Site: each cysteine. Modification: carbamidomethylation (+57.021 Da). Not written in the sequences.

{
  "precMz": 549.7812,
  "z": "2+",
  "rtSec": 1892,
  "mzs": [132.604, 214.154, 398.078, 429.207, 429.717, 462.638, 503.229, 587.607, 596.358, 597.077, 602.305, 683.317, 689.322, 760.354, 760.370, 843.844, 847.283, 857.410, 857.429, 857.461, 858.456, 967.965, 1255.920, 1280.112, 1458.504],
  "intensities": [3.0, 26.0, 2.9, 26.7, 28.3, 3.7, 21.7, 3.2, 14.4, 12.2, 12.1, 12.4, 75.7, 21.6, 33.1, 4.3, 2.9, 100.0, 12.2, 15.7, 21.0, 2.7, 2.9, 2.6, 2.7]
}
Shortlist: {"QIPASVLY(ph)K": 0.99}
Mods: phosphorylation on Y8; Chemical formula: C48H80N11O16P; Precursor mass error: -4.0 ppm; Share of listed intensity explained: 64%; Backbone bonds with an ion: 5 of 8; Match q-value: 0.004; From protein: tRNA (guanine(37)-N(1))-methyltransferase (TRMT5, Q32P41); Residues: 467-475; Protein's organism: Homo sapiens; Neutral mass: 1097.548 Da; Termini: one end was not made by the enzyme
Fragment annotation: y7 = 857.410; y5 = 689.322; y6 = 760.370; y7++ = 429.207; a2 = 214.154; y3 = 503.229; y4 = 602.305

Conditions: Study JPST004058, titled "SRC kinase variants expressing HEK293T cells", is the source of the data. Sample source (organism): Homo sapiens. Experimental condition: strain: HEK293T; material: cell lysate; extract: TiO2 phosphopeptide enrichment. Digested with trypsin.